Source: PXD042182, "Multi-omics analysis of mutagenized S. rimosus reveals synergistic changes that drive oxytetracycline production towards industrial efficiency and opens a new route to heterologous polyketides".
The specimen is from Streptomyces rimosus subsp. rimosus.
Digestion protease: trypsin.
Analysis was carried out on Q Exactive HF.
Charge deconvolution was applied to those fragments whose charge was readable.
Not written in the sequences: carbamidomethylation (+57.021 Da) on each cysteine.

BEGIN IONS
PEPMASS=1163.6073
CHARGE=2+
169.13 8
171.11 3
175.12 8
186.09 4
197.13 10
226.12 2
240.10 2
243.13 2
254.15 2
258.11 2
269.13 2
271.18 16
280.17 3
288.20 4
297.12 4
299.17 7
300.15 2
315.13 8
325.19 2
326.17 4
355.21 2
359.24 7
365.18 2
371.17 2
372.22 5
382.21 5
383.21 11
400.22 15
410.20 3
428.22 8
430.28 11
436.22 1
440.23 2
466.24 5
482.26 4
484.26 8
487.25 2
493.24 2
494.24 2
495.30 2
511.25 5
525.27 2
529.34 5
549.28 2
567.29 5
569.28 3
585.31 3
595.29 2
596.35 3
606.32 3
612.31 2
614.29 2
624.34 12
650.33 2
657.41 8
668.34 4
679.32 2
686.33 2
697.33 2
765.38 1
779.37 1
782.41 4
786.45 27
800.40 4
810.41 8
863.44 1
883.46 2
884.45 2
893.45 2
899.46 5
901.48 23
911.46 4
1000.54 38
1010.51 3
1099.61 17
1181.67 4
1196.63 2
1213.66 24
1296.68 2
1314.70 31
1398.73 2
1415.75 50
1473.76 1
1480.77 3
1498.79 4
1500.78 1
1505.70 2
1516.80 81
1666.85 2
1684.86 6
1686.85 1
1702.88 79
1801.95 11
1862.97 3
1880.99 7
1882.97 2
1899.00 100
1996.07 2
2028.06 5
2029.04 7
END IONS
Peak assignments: y17 = 1899.00; y14 = 1516.80; y15 = 1702.88; y13 = 1415.75; y9 = 1000.54; y12 = 1314.70; y7 = 786.45; y11 = 1213.66; y8 = 901.48; y10 = 1099.61; y2-NH3 = 271.18; a5 = 400.22; b7 = 624.34; y16 = 1801.95; internal PVW = 383.21; y4 = 430.28; internal PV = 197.13; b8 = 810.41; y6 = 657.41; internal PV-CO = 169.13; y1 = 175.12; internal PVWT = 484.26; b5 = 428.22; y3 = 359.24; b4 = 299.17; y17-H2O = 1880.99; y15-H2O = 1684.86; y5 = 529.34; y18 = 2028.06; internal EPV = 326.17; y14-H2O = 1498.79; b3 = 186.09; y2 = 288.20; b9 = 911.46; b7-H2O = 606.32; b5-H2O = 410.20; internal PVWTT = 585.31; internal GI = 171.11; b6 = 525.27; y13-NH3 = 1398.73; b9-H2O = 893.45; y11-NH3 = 1196.63; y8-H2O = 883.46; internal EQ-H2O = 240.10; internal EQ = 258.11; y8-NH3 = 884.45; internal IE = 243.13
Candidate: GAGIEPVWTTTNVVDEQVAAIR
Conf.: high, 99%
Modifications: none
Elemental formula: C102H164N28O34
Theoretical neutral mass: 2325.1965 Da
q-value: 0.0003
Source protein: GMP synthase [glutamine-hydrolyzing] (guaA, A0ABY3Z181)
Protein's organism: Streptomyces rimosus
Order not shown by the fragments: G1-G3